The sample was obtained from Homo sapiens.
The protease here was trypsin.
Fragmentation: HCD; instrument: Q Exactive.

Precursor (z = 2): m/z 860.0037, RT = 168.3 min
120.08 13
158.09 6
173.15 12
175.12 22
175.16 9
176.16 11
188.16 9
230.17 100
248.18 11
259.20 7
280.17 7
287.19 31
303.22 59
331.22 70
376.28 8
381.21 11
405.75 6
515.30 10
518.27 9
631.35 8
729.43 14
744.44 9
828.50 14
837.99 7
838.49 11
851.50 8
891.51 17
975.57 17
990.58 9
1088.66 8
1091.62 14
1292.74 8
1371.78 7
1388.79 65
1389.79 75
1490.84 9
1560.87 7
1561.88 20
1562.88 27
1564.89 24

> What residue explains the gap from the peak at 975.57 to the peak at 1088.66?
Gap of 113.09 observed, consistent with residue mass 113.08 for leucine or isoleucine (L/I).

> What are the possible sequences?
#1 [+229.1629]-TPSLTVFLLGQSAR [99%]

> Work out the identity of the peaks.
120.08 = imm F | 158.09 = y1-NH3+ | 175.12 = y1+ | 230.17 = intact tag | 303.22 = a1+ | 331.22 = b1+ | 515.30 = b3+ | 518.27 = y5+ | 631.35 = y6+ | 729.43 = b5+ | 744.44 = y7+ | 828.50 = b6+ | 891.51 = y8+ | 975.57 = b7+ | 990.58 = y9+ | 1088.66 = b8+ | 1091.62 = y10+ | 1388.79 = y13+ | 1389.79 = y13+ 13C